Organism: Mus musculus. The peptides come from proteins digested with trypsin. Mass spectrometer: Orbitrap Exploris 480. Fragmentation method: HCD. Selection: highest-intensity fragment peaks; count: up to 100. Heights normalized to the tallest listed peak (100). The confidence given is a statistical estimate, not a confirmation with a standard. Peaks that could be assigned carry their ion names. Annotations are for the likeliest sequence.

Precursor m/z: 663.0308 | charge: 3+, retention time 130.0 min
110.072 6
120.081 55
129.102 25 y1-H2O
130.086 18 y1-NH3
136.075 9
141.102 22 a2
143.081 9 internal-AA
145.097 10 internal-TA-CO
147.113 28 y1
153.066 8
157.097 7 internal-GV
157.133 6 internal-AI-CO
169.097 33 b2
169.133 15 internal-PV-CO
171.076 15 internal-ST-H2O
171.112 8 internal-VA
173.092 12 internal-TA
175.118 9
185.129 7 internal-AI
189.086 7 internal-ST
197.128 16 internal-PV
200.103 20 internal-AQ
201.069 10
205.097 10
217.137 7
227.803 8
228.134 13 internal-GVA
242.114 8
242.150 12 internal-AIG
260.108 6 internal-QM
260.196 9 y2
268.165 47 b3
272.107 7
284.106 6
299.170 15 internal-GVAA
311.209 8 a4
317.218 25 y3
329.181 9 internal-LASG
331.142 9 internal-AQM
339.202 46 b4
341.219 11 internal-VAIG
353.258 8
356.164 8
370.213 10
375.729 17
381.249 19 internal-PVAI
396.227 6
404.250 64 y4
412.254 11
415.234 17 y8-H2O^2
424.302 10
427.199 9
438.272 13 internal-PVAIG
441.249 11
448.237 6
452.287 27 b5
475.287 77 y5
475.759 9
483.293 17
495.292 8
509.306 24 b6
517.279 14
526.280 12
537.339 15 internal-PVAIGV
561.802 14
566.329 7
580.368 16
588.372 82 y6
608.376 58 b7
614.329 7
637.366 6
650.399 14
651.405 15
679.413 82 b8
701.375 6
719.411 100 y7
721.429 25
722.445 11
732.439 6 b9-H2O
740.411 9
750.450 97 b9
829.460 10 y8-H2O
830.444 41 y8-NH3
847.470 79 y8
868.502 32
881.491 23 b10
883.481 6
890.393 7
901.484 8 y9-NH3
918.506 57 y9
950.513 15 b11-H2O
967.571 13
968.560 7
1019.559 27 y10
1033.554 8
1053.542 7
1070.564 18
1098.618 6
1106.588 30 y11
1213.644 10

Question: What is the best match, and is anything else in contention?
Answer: APVAIGVAAMSTAQMLASGLK
Match probability: 99%
Also possible: none close
Apparently also in the isolation window: FGVEQDVDMVFASFIRK, 3+, precursor 663.33. Ions: b2 205.097, y5 650.399, y7 868.502, b8 890.393, y8 967.571, y9 1098.618, y10 1213.644